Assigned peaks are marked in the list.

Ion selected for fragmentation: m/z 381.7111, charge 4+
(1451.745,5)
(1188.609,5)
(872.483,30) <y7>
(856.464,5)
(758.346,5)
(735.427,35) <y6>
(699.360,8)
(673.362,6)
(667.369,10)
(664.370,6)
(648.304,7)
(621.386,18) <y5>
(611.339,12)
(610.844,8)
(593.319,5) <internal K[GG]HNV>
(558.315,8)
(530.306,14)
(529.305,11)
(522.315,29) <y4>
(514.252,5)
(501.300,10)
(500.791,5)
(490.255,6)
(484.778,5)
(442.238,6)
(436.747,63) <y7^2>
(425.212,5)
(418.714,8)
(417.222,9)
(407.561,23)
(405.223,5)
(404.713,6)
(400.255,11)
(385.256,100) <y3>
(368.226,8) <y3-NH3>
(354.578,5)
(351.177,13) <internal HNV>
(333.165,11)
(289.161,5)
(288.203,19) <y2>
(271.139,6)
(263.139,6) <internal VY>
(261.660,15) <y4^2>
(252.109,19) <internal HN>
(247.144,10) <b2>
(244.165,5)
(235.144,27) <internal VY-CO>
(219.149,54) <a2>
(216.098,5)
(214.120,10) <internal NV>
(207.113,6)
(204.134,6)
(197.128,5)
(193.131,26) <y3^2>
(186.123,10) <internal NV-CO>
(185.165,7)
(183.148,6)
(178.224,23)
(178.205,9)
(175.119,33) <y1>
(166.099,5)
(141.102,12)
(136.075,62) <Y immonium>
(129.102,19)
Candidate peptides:
1. FVYK[GG]HNVHPLR | 99%
Elemental formula: C71H106N22O16
Precursor mass error: -0.3 ppm
Source protein: Solute carrier family 35 member F6 (SLC35F6, Q8N357)
Location: 200-210
Protein's organism: Homo sapiens
Observed mass: 1522.815 Da

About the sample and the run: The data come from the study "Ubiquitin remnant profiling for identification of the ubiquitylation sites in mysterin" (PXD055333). The sample originates from Homo sapiens. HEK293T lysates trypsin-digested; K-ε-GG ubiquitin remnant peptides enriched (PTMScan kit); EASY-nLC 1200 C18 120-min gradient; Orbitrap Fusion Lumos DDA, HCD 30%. Experimental condition: strain: HEK293T; material: cells; genotype: mysterin RZ finger mutant (H4509A) overexpression; extract: K-ε-GG ubiquitin remnant peptide enrichment. The protein sample was treated with trypsin for digestion. Instrument: Orbitrap Fusion Lumos; fragmentation: HCD.